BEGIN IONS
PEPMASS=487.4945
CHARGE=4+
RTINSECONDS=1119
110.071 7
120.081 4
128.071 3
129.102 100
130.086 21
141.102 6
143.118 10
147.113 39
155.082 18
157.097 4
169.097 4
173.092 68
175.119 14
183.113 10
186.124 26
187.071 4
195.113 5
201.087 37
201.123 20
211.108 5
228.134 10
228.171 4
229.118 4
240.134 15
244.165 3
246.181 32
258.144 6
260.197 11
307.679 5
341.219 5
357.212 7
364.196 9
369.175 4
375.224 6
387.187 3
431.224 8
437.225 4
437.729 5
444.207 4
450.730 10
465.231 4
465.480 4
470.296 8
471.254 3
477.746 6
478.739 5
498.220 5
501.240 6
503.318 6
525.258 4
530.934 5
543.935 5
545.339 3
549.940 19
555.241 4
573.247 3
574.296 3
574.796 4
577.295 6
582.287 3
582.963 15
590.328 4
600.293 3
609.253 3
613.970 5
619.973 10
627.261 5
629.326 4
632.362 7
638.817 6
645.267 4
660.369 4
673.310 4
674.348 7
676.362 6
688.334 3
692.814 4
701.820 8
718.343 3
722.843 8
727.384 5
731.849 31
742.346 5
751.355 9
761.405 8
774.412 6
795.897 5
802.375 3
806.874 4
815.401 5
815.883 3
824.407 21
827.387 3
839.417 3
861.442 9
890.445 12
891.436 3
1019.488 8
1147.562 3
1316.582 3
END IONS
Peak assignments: 147.113 -> y1 | 246.181 -> y2 | 375.224 -> y3 | 503.318 -> y4 | 632.362 -> y5 | 761.405 -> y6 | 890.445 -> y7 | 1019.488 -> y8 | 574.296 -> y9²⁺ | 638.817 -> y10²⁺ | 731.849 -> y12²⁺ | 795.897 -> y13²⁺ | 530.934 -> y13³⁺ | 824.407 -> y14²⁺ | 549.940 -> y14³⁺ | 582.963 -> y15³⁺ | 201.087 -> b2 | 129.102 -> y1-H2O | 130.086 -> y1-NH3 | 228.171 -> y2-H2O | 357.212 -> y3-H2O | 307.679 -> y5-H2O²⁺ | 501.240 -> y8-H2O²⁺ | 722.843 -> y12-H2O²⁺ | 815.401 -> y14-H2O²⁺ | 173.092 -> a2 | 157.097 -> int. VG | 186.124 -> int. GK | 187.071 -> int. GE | 201.123 -> int. EV-CO | 211.108 -> int. EV-H2O | 229.118 -> int. EV | 258.144 -> int. Q(+0.98)K | 369.175 -> int. EQ(+0.98)K-H2O | 387.187 -> int. EQ(+0.98)K | 444.207 -> int. KGEQ(+0.98) | 574.796 -> y9²⁺ 13C
Putative peptide: AEVGKGEQ(+0.98)KEEEEKEVK
Reliability: firm
PTMs: deamidation on Q8
Elemental formula: C81H135N21O34
Calculated monoisotopic mass: 1945.9480 Da
Precursor mass error: +0.4 ppm
Share of listed intensity explained: 61%
Bonds covered: 14 of 16
Protein match: Neurofilament medium polypeptide (NEFM, P07197)
Order not shown by the fragments: A1-E2, G6-E7

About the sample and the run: The sample was taken from Homo sapiens. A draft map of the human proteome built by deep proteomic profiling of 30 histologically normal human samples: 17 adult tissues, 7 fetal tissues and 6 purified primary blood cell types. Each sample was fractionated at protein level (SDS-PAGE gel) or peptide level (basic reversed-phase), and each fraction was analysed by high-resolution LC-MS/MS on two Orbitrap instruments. Sample conditions: clinical group: histologically normal; time: adult; material: spinal cord; extract: SDS-PAGE gel protein fractionation; method: gel fractionation, LTQ Orbitrap Elite; fraction: 06. Digested with trypsin. Ion dissociation was performed by HCD.